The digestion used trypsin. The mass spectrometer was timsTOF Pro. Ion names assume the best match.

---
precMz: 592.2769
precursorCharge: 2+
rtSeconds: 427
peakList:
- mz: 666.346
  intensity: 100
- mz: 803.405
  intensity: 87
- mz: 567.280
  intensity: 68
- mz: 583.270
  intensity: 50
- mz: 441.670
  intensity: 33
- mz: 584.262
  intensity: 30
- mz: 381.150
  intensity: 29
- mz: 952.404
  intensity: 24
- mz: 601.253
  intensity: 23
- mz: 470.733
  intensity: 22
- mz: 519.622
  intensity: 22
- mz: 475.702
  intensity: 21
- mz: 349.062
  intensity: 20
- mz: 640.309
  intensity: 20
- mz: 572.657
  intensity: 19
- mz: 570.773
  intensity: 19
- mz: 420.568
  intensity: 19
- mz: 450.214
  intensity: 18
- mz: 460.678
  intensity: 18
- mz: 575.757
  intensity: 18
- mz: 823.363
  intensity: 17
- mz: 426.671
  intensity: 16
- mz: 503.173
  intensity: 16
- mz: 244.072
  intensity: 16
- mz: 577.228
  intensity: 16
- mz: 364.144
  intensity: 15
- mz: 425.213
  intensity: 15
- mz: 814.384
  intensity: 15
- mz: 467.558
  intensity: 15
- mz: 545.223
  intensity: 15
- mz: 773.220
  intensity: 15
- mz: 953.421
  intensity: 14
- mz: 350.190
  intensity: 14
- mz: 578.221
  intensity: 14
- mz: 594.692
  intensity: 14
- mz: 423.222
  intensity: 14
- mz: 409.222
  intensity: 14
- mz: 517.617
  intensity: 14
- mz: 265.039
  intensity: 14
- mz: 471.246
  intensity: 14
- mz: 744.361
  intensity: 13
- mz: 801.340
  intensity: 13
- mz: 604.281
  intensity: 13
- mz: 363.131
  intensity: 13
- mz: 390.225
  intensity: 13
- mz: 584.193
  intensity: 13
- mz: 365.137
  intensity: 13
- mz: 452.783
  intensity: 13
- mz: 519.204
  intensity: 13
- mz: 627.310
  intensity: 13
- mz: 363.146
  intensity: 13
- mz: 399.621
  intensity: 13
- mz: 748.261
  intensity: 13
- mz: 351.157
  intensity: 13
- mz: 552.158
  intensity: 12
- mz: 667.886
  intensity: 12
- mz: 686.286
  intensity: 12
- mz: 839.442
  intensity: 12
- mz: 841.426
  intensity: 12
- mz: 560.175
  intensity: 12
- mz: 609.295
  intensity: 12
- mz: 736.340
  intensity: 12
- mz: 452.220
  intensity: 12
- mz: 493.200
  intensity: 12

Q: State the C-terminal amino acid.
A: Arginine (R).

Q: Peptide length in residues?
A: 10 residues.

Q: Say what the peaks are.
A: 409.222 (y3+); 567.280 (y5+); 666.346 (y6+); 803.405 (y7+); 470.733 (y8++); 381.150 (b3+); 363.131 (b3-H2O+); 686.286 (b6-H2O+); 583.270 (precursor-H2O++)

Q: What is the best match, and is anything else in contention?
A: ENHHVSAAYR
Estimated probability: 0.99